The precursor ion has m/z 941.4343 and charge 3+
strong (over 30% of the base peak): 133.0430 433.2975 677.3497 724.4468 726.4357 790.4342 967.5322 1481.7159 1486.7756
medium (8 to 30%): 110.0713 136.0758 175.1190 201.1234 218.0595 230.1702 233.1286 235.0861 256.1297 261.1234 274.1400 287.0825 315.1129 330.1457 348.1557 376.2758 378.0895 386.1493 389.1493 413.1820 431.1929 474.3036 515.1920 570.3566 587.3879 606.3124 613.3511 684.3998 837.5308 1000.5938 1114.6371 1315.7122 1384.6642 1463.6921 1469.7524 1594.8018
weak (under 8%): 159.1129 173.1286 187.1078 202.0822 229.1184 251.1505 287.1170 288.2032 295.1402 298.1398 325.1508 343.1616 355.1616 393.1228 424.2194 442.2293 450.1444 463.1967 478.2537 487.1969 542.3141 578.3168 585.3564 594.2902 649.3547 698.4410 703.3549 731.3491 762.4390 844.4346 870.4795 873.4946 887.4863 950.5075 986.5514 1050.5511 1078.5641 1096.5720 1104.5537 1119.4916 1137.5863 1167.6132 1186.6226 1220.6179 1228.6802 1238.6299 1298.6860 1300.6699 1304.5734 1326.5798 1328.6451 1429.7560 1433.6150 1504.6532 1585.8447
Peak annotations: {"y1": 376.2758, "y2": 433.2975, "y3": 570.3566, "y4": 684.3998, "y5": 870.4795, "y6": 967.5322, "y7": 1096.5720, "y8": 1167.6132, "y10": 1384.6642, "y11": 1481.7159, "y12": 1594.8018, "b2": 229.1184, "b3": 389.1493, "y6-NH3": 950.5075, "y7-H2O": 1078.5641, "a2": 201.1234, "int(SVS-H2O)": 256.1297, "int(SVS)": 274.1400, "int(AEP)": 298.1398, "int(PGC[Carbamidomethyl])": 315.1129, "int(C[Carbamidomethyl]GC[Carbamidomethyl])": 378.0895, "int(PGC[Carbamidomethyl]A)": 386.1493, "int(EPW)": 413.1820, "int(PGC[Carbamidomethyl]AE)": 515.1920, "H immonium": 110.0713, "C(cam) immonium": 133.0430, "Y immonium": 136.0758, "whole tag": 230.1702}
Best hit: DLC[Carbamidomethyl]GC[Carbamidomethyl]YSVSSVLPGC[Carbamidomethyl]AEPWNHGK[TMT6plex] [99%]
PTMs: carbamidomethylation on C3, carbamidomethylation on C5, carbamidomethylation on C15 and a TMT 6/10/11-plex tag on K23
Intensity explained: 41%
Backbone bonds with an ion: 13 of 22
From protein: Immunoglobulin heavy constant alpha 1 (IGHA1, P01876)
Position in protein: 178-200

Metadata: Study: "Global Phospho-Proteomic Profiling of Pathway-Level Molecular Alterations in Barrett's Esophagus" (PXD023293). The sample material stems from Homo sapiens. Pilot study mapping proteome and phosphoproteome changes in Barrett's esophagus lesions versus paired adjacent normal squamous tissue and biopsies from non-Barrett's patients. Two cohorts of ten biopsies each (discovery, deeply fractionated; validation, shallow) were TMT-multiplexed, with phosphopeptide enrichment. Experimental condition: material: esophageal biopsy; multiplexed: Barrett's esophagus, paired adjacent normal and non-Barrett's control biopsies. enzyme=trypsin. Run on Q Exactive HF-X. Fragments with a clear isotope pattern were recalculated as singly charged ions.